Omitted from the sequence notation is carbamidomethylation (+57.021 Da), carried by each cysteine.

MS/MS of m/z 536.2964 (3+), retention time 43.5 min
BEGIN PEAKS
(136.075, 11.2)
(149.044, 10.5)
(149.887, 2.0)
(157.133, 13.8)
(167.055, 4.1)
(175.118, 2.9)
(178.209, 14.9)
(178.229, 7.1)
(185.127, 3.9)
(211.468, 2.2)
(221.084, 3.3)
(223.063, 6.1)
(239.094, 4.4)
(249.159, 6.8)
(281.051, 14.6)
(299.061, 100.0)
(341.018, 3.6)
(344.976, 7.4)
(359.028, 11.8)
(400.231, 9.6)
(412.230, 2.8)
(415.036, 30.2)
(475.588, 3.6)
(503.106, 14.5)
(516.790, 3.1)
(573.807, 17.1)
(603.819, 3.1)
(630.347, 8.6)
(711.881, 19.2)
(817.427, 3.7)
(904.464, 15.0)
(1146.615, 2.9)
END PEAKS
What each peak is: {"y1 +R": 175.12, "y3 +PQ": 400.23, "y7": 817.43, "y8 +S": 904.46, "y9 +K[GG]": 1146.62, "y9 2+": 573.81, "y10 2+ +I": 630.35, "y11 2+ +Y": 711.88, "b2 +AL": 185.13, "a2": 157.13, "Y immonium": 136.08}
Proposed sequence: ALYIK[GG]STMGKPQR
Probability: 99%
Calculated monoisotopic mass: 1605.8661 Da | Error: +0.8 ppm | Intensity explained: 30% | Bond coverage: 7 of 12 | Precursor neutral mass: 1605.867 Da

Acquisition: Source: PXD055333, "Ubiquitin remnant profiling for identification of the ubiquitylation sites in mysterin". Sample species: Homo sapiens. Experimental condition: strain: HEK293T; material: cells; genotype: mysterin RING finger mutant (H4014N) overexpression; extract: K-ε-GG ubiquitin remnant peptide enrichment. Peptides were produced with trypsin as the protease. The instrument in this experiment was Orbitrap Fusion Lumos; ions were fragmented by HCD.